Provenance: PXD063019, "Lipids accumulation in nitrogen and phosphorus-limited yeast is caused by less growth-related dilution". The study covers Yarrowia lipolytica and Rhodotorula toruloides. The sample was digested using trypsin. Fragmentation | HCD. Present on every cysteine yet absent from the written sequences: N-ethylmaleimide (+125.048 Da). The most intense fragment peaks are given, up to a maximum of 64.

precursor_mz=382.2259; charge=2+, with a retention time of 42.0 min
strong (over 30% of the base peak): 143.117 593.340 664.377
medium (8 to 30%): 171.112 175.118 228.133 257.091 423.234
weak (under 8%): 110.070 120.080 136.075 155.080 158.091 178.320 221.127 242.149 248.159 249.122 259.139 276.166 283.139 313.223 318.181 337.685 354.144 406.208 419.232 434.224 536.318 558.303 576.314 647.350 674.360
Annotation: 175.118 (y1), 276.166 (y2), 423.234 (y3), 536.318 (y4), 593.340 (y5), 664.377 (y6), 171.112 (b2), 228.133 (b3), 158.091 (y1-NH3), 259.139 (y2-NH3), 406.208 (y3-NH3), 576.314 (y5-NH3), 647.350 (y6-NH3), 143.117 (a2), 221.127 (internal FT-CO), 242.149 (internal AGL), 249.122 (internal FT), 318.181 (internal GLF), 120.080 (imm(F))
Proposed sequence: VAGLFTR 99%
Modifications: none
Chemical formula: C35H58N10O9
Calculated monoisotopic mass: 762.4388 Da
Matched intensity: 92%
Measured neutral mass: 762.437 Da
Residues whose order the peaks leave open: none